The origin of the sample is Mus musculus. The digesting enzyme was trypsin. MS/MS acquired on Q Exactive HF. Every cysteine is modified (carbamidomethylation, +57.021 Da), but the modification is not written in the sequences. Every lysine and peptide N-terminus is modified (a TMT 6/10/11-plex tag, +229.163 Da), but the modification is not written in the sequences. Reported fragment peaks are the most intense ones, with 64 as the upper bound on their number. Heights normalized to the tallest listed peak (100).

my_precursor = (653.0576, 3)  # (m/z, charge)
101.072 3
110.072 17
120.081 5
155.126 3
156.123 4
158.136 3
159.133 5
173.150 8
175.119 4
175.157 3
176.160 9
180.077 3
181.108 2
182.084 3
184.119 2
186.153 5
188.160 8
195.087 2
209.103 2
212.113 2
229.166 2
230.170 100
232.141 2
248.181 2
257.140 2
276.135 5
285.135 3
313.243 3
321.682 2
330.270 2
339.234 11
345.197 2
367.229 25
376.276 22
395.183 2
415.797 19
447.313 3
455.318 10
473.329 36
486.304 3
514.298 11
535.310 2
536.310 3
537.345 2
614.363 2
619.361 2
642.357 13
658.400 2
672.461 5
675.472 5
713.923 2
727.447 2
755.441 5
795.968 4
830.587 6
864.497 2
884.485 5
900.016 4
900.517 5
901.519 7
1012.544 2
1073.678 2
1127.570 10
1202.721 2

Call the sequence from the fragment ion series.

The precursor is at m/z 653.0576, its charge is 3+, and its neutral mass is 1956.151 Da.

The y series goes from the C-terminus, and its starting value is water plus a proton (19.018):
y1 376.276: +357.258 = K(+229.16)
y2 473.329: +97.053 = P
y3 830.587: +357.258 = K(+229.16)
y5 1073.678: +243.091 = possibly D + Q, or E + N, or G + W
y6 1202.721: +129.043 = E
Remaining mass between the last y ion and MH+: 754.44 = a gap (residues unknown)

We read the b series from the N-terminus, starting from a proton (1.007):
b1 367.229: +366.222 = H with the terminal +229.16
b2 514.298: +147.069 = F
b3 642.357: +128.059 = Q
b4 755.441: +113.084 = L/I
b5 884.485: +129.044 = E
b6 1012.544: +128.059 = Q
b7 1127.570: +115.026 = D
The whole peptide (MH+ - H2O) lies 811.58 above the last b ion, matching a gap (residues unknown)

The matching peptide is HFQLEQDKPK; 1956.140 Da is its calculated mass. These steps cannot tell L from I.

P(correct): 99%
Fragment ions: y1 at 376.276, y2 at 473.329, y3 at 830.587, y3 2+ at 415.797, y5 at 1073.678, y5 2+ at 537.345, y6 at 1202.721, y7 2+ at 658.400, y9 2+ at 795.968, b1 at 367.229, b1 2+ at 184.119, b2 at 514.298, b3 at 642.357, b3 2+ at 321.682, b4 at 755.441, b5 at 884.485, b6 at 1012.544, b7 at 1127.570, y2-H2O at 455.318, y8-NH3 2+ at 713.923, a1 at 339.234, a2 at 486.304, a3 at 614.363, a4 at 727.447, int(FQ) at 276.135, imm(Q) at 101.072, imm(H) at 110.072, imm(F) at 120.081, cleaved tag at 230.170